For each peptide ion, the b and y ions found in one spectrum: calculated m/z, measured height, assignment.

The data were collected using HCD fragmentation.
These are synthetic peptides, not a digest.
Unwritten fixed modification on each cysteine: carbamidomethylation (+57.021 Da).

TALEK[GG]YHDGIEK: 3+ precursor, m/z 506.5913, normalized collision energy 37
BEGIN PEAKS
147.113/960 [y1+]
173.092/1000 [b2+]
276.155/460 [y2+]
446.261/640 [y4+]
552.278/150 [y8++]
561.288/470 [y5+]
616.799/280 [y9++]
698.347/850 [y6+]
861.410/840 [y7+]
1103.548/270 [y8+]
1232.591/120 [y9+]
END PEAKS

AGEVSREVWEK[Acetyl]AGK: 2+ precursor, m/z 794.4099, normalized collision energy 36
BEGIN PEAKS
129.066/80 [b2+]
147.113/300 [y1+]
204.134/730 [y2+]
258.108/190 [b3+]
275.171/630 [y3+]
445.277/360 [y4+]
574.320/160 [y5+]
600.310/70 [b6+]
616.325/60 [y10++]
729.353/170 [b7+]
760.399/130 [y6+]
828.421/310 [b8+]
1014.500/440 [b9+]
1143.543/1000 [b10+]
1231.643/60 [y10+]
1313.648/360 [b11+]
1384.686/220 [b12+]
1441.707/160 [b13+]
END PEAKS

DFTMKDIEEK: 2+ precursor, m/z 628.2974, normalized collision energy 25
BEGIN PEAKS
147.113/500 [y1+]
263.103/500 [b2+]
276.155/750 [y2+]
364.150/500 [b3+]
497.250/1000 [y8++]
518.282/250 [y4+]
570.784/1000 [y9++]
633.309/250 [y5+]
738.313/250 [b6+]
761.404/500 [y6+]
892.444/500 [y7+]
980.439/500 [b8+]
993.492/500 [y8+]
END PEAKS

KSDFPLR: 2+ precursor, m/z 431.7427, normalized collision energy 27
BEGIN PEAKS
175.119/90 [y1+]
216.134/40 [b2+]
331.161/70 [b3+]
385.256/160 [y3+]
478.230/20 [b4+]
532.324/460 [y4+]
647.351/310 [y5+]
688.366/20 [b6+]
734.383/1000 [y6+]
END PEAKS

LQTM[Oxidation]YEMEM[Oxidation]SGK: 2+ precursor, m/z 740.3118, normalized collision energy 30
BEGIN PEAKS
147.113/52 [y1+]
204.134/115 [y2+]
242.150/1000 [b2+]
291.166/198 [y3+]
343.198/240 [b3+]
438.202/250 [y4+]
567.244/302 [y5+]
569.217/52 [y9++]
619.741/167 [y10++]
698.285/510 [y6+]
827.327/375 [y7+]
990.391/979 [y8+]
1137.426/302 [y9+]
1238.474/823 [y10+]
END PEAKS

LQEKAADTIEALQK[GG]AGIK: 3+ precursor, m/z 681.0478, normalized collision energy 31
BEGIN PEAKS
147.113/350 [y1+]
242.150/380 [b2+]
260.197/90 [y2+]
317.218/310 [y3+]
378.698/30 [b7++]
379.730/70 [y6++]
388.255/420 [y4+]
429.222/310 [b8++]
436.272/250 [y7++]
485.764/170 [b9++]
499.287/80 [b4+]
536.311/110 [y9++]
550.285/620 [b10++]
570.325/80 [b5+]
585.804/210 [b11++]
592.854/30 [y10++]
630.393/750 [y5+]
641.362/140 [b6+]
642.346/50 [b12++]
643.377/120 [y11++]
706.375/30 [b13++]
756.389/220 [b7+]
758.452/980 [y6+]
771.928/30 [y14++]
827.444/70 [b14++]
835.975/120 [y15++]
857.436/1000 [b8+]
871.536/780 [y7+]
891.473/100 [b16++]
900.497/290 [y16++]
942.573/840 [y8+]
948.015/50 [b17++]
964.526/50 [y17++]
970.520/310 [b9+]
1071.616/830 [y9+]
1099.563/160 [b10+]
1170.600/210 [b11+]
1184.700/50 [y10+]
1283.684/70 [b12+]
END PEAKS

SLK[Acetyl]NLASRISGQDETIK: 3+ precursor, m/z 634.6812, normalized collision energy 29
BEGIN PEAKS
147.113/60 [y1+]
201.123/110 [b2+]
260.197/30 [y2+]
361.245/20 [y3+]
371.229/150 [b3+]
456.767/50 [b8++]
485.272/20 [b4+]
490.287/50 [y4+]
573.809/30 [y10++]
598.356/30 [b5+]
617.325/120 [y11++]
652.844/410 [y12++]
709.386/260 [y13++]
766.407/840 [y14++]
790.394/50 [y7+]
851.460/1000 [y15++]
877.426/70 [y8+]
912.526/20 [b8+]
990.510/20 [y9+]
END PEAKS

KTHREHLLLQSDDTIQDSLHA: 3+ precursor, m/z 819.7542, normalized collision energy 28
BEGIN PEAKS
227.114/700 [y2+]
427.230/200 [y4+]
451.751/700 [b7++]
508.293/1000 [b8++]
542.257/200 [y5+]
564.835/700 [b9++]
628.865/500 [b10++]
670.315/200 [y6+]
672.381/100 [b11++]
729.894/200 [b12++]
783.400/100 [y7+]
787.408/200 [b13++]
789.411/200 [b6+]
837.932/100 [b14++]
884.447/200 [y8+]
894.474/200 [b15++]
999.474/200 [y9+]
1015.580/100 [b8+]
1016.016/200 [b17++]
1114.501/200 [y10+]
1116.074/300 [b19++]
1128.664/100 [b9+]
1201.533/300 [y11+]
END PEAKS

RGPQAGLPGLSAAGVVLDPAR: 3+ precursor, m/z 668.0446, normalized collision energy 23
BEGIN PEAKS
175.119/111 [y1+]
343.209/222 [y3+]
458.236/389 [y4+]
474.275/167 [b10++]
517.791/167 [b11++]
553.309/222 [b12++]
567.300/56 [b6+]
571.320/556 [y5+]
588.828/444 [b13++]
617.339/1000 [b14++]
666.873/722 [b15++]
670.388/833 [y6+]
680.384/389 [b7+]
716.407/389 [b16++]
769.457/167 [y7+]
826.478/611 [y8+]
834.458/111 [b9+]
846.476/56 [y18++]
897.515/278 [y9+]
947.542/111 [b10+]
1055.584/56 [y11+]
1233.670/56 [b14+]
END PEAKS

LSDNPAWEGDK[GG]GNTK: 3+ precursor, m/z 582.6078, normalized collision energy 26
BEGIN PEAKS
147.113/30 [y1+]
201.123/230 [b2+]
248.160/30 [y2+]
316.150/30 [b3+]
331.185/40 [y5++]
362.203/20 [y3+]
388.698/20 [y6++]
417.209/100 [y7++]
419.225/90 [y4+]
430.193/110 [b4+]
481.731/40 [y8++]
527.246/40 [b5+]
574.770/170 [y9++]
598.283/90 [b6+]
610.289/40 [y10++]
658.815/1000 [y11++]
661.363/80 [y5+]
715.837/180 [y12++]
773.350/420 [y13++]
776.390/50 [y6+]
784.362/50 [b7+]
816.866/760 [y14++]
833.411/380 [y7+]
962.454/270 [y8+]
1148.533/220 [y9+]
1219.570/30 [y10+]
1316.623/30 [y11+]
END PEAKS